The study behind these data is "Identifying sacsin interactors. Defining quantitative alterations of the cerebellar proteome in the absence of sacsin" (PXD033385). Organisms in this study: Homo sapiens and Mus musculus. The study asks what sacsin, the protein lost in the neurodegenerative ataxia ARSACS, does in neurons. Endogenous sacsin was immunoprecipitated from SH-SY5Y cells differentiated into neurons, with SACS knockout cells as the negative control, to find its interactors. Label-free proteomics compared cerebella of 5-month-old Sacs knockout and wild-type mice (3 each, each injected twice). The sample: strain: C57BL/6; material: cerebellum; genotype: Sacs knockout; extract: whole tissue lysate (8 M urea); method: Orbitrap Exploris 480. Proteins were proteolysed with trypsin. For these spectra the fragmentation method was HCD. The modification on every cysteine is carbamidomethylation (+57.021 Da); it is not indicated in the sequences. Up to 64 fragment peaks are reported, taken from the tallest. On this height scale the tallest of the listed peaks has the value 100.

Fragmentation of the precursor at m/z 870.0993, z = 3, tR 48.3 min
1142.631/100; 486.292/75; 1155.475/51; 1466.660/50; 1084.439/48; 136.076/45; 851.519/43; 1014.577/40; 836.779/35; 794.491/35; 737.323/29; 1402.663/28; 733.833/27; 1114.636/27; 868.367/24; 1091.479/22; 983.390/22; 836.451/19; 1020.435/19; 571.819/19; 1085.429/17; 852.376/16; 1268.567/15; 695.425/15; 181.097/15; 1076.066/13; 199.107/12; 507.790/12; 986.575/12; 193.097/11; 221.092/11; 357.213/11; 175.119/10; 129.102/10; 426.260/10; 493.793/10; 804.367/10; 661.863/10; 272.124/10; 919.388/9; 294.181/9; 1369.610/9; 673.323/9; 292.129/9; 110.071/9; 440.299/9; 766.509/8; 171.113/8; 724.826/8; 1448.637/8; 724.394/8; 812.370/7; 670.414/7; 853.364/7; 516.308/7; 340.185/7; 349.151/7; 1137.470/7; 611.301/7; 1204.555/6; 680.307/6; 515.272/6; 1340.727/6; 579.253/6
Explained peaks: 136.076 is immonium Y, 171.113 is b2, 175.119 is y1, 181.097 is internal PT-H2O, 193.097 is internal GY-CO, 199.107 is internal PT, 221.092 is internal GY, 292.129 is internal YQ, 349.151 is internal GYQ, 426.260 is b9(2+), 440.299 is b4, 507.790 is b10(2+), 571.819 is b11(2+), 579.253 is y4, 661.863 is b13-H2O(2+), 673.323 is y6-CH4SO, 680.307 is y5, 695.425 is b7, 724.826 is y13-H2O(2+), 733.833 is y13(2+), 737.323 is y6, 794.491 is b8, 804.367 is y7-CH4SO, 851.519 is b9, 868.367 is y7, 919.388 is y8-CH4SO, 983.390 is y8, 986.575 is a10, 1014.577 is b10, 1020.435 is y9-CH4SO, 1084.439 is y9, 1091.479 is y10-CH4SO, 1114.636 is a11, 1137.470 is y10-H2O, 1142.631 is b11, 1155.475 is y10, 1204.555 is y11-CH4SO, 1268.567 is y11, 1340.727 is b13, 1369.610 is y12, 1402.663 is y13-CH4SO, 1448.637 is y13-H2O, 1466.660 is y13
Match: LGRIPSAVGYQPTLATDMGTM(ox)QER
Match probability: 99%
Modifications: oxidation on M21; Calculated monoisotopic mass: 2607.2785 Da; Backbone bonds with an ion: 17 of 23; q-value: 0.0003; Specificity: one end was not made by the enzyme; Order not shown by the fragments: L1-G2, R3-I4, P5-A7, M21-E23